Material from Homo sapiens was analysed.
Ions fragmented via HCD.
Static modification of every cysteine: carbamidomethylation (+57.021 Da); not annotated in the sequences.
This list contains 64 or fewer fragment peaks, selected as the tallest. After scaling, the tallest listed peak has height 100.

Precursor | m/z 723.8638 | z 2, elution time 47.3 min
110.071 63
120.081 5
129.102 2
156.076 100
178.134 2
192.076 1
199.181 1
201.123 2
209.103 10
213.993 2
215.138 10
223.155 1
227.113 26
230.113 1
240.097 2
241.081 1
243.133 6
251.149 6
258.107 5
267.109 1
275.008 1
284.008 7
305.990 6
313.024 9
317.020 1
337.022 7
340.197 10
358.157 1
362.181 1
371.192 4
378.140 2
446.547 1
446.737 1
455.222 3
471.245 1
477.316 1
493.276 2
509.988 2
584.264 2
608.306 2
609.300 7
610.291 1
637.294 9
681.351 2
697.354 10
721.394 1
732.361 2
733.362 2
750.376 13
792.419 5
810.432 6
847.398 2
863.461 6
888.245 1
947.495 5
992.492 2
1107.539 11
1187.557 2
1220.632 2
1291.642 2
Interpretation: LEQEHLLEDIAH - confident
PTMs: none | Monoisotopic mass: 1445.7151 Da | Bond coverage: 10 of 11 | Organism: Homo sapiens | Neutral mass: 1445.713 Da | Residues the ladder does not order: L1-E2
Identified fragments: 156.076 = y1; 110.071 = imm H; 227.113 = y2; 750.376 = b6; 1107.539 = b9; 209.103 = y2-H2O; 215.138 = a2; 340.197 = y3; 697.354 = y6; 637.294 = b5; 609.300 = a5; 243.133 = b2; 863.461 = b7; 251.149 = int HL; 810.432 = y7; 258.107 = int EQ; 947.495 = y8; 792.419 = y7-H2O; 371.192 = b3; 455.222 = y4; 992.492 = b8; 584.264 = y5; 733.362 = b6-NH3; 1220.632 = b10; 240.097 = int EQ-H2O; 1187.557 = y10-NH3; 1291.642 = b11; 732.361 = b6-H2O; 493.276 = int EHLL; 471.245 = int LLED; 267.109 = int EH; 358.157 = int LED; 230.113 = int EQ-CO; 223.155 = int HL-CO